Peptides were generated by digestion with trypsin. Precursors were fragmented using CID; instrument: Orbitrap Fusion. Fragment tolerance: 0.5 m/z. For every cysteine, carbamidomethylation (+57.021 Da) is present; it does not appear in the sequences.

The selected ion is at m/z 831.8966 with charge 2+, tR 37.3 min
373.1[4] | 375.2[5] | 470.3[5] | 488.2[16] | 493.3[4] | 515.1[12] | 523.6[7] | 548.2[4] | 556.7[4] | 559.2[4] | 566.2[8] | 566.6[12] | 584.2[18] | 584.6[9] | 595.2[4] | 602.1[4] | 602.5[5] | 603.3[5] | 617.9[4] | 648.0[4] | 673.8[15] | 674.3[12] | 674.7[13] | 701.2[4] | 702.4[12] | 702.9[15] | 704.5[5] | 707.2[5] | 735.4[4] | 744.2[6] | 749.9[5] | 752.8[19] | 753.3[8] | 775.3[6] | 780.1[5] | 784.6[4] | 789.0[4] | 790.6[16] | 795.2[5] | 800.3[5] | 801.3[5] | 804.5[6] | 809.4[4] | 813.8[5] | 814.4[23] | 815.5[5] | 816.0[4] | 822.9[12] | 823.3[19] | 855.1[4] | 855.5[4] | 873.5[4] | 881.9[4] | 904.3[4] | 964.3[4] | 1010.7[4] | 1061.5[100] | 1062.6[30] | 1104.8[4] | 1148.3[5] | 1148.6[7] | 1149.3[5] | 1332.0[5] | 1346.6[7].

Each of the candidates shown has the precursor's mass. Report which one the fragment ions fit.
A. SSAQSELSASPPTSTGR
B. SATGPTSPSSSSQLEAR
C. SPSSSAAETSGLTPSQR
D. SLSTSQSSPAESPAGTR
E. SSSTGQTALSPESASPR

B: SATGPTSPSSSSQLEAR. b and y ions with a match: 5 for A, 14 for B, 1 for C, 0 for D and 2 for E.

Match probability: 0.99
Labelled peaks: y3 375.2; y4-H2O 470.3; y4 488.2; b6 515.1; b7-H2O 584.2; y13^2 673.8; y14^2 702.4; y15^2 752.8; y7 790.6; precursor-H2O^2 822.9; b10 873.5; y9 964.3; y10 1061.5; y10+i 1062.6; y11 1148.6; y13 1346.6